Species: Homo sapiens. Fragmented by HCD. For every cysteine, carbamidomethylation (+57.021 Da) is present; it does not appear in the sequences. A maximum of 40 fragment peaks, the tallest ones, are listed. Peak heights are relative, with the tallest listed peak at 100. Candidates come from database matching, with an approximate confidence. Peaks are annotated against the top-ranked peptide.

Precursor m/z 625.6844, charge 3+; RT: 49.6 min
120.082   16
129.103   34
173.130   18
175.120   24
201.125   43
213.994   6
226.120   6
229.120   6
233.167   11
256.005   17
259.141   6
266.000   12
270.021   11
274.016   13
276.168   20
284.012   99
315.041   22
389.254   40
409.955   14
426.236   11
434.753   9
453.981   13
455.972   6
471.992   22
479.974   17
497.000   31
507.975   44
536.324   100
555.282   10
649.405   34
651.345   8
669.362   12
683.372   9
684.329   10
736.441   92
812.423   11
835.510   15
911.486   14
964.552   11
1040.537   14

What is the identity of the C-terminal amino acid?
Arginine (R)

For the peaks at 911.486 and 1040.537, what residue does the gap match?
The observed gap, 129.051, agrees with the residue mass of glutamate (E), 129.043.

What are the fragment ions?
536.324: y4 | 736.441: y6 | 201.125: a2 | 389.254: y3 | 649.405: y5 | 175.120: y1 | 276.168: y2 | 120.082: immonium F | 835.510: y7 | 1040.537: b9 | 911.486: b8 | 669.362: b6 | 426.236: int. PQSL | 964.552: y8 | 684.329: int. PQSLEE | 555.282: int. PQSLE | 651.345: b6-H2O | 229.120: b2 | 226.120: int. PQ | 259.141: y2-NH3

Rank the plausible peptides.
#1 DLKPQSLEEVSLFLTR, near certain